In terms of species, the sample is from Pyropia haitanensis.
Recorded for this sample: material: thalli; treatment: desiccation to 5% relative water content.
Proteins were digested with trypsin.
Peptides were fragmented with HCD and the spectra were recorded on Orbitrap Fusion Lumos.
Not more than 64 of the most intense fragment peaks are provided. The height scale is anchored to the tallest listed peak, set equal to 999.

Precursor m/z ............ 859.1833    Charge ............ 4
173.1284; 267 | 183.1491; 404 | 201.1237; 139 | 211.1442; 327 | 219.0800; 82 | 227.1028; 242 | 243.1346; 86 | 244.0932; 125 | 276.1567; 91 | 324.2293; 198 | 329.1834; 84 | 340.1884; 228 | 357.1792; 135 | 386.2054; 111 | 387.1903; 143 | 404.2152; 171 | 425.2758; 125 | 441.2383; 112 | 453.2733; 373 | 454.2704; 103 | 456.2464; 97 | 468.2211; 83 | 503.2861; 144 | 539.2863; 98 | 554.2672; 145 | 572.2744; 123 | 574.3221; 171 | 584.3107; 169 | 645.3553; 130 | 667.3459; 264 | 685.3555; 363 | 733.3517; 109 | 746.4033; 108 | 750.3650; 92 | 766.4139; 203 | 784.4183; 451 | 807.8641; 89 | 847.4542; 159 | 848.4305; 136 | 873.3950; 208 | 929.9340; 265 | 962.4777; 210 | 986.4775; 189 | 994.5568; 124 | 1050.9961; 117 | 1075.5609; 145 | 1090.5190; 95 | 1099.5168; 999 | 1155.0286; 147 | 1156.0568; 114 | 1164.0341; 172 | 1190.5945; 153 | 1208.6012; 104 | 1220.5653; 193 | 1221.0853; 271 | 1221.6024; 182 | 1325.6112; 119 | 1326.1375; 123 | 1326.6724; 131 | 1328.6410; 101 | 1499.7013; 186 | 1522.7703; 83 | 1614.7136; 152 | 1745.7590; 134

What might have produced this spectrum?
TVQDAGLVPIIEPEILMDGDHDIDTTAAVQEK - confident, 99%

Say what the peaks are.
173.1284 a2 | 183.1491 int. PI-CO | 201.1237 b2 | 211.1442 int. PI | 227.1028 int. EP | 243.1346 int. IE | 244.0932 int. QD | 276.1567 y2 | 324.2293 int. PII | 329.1834 b3 | 340.1884 int. IEP | 357.1792 int. VQE | 386.2054 y3-H2O | 387.1903 y3-NH3 | 404.2152 y3 | 453.2733 int. PIIE | 503.2861 y4 | 554.2672 b6-H2O | 572.2744 b6 | 574.3221 y5 | 584.3107 int. PEILM | 645.3553 y6 | 667.3459 b7-H2O | 685.3555 b7 | 733.3517 y20+++ | 746.4033 y7 | 750.3650 y14++ | 766.4139 b8-H2O | 784.4183 b8 | 807.8641 y15++ | 847.4542 y8 | 873.3950 y16++ | 929.9340 y17++ | 962.4777 y9 | 986.4775 y18++ | 994.5568 b10 | 1050.9961 y19++ | 1075.5609 y10 | 1090.5190 y20-H2O++ | 1099.5168 y20++ | 1155.0286 y21-H2O++ | 1164.0341 y21++ | 1190.5945 y11 | 1220.5653 y22++ | 1499.7013 y14 | 1614.7136 y15 | 1745.7590 y16

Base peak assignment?
The peak at m/z 1099.5168 is assigned to y20++, which represents the last 20 residues (PEILMDGDHDIDTTAAVQEK), charge 2+.

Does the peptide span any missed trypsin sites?
The peptide contains none.

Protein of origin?
Uncharacterized protein (I4F81_004202, A0ACC3BV45, Pyropia yezoensis), residues 227 to 258; it is shared, with other genes numbering 1.